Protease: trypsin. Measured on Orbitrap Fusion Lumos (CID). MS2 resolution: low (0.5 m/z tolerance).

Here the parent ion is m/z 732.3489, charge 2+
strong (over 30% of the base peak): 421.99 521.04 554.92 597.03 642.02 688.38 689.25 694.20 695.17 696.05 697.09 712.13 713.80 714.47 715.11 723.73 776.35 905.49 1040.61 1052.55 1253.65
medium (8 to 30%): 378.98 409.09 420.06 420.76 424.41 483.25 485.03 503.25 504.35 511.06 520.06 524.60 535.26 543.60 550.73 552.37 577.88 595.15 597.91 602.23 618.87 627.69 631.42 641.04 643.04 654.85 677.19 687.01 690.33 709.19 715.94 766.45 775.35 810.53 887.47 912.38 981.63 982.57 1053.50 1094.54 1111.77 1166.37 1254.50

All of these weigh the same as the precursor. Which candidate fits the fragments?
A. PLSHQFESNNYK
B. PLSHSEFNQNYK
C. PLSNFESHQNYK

Choice C (PLSNFESHQNYK).

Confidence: 0.99
Annotated peaks: 424.41 -> y(3)+, 552.37 -> y(4)+, 689.25 -> y(5)+, 776.35 -> y(6)+, 905.49 -> y(7)+, 1052.55 -> y(8)+, 1253.65 -> y(10)+, 688.38 -> b(6)+, 775.35 -> b(7)+, 912.38 -> b(8)+, 1040.61 -> b(9)+, 521.04 -> b(9)++, 535.26 -> y(4)-NH3+, 887.47 -> y(7)-H2O+, 723.73 -> precursor-H2O++, 690.33 -> y(5)+ 13C, 1053.50 -> y(8)+ 13C, 1254.50 -> y(10)+ 13C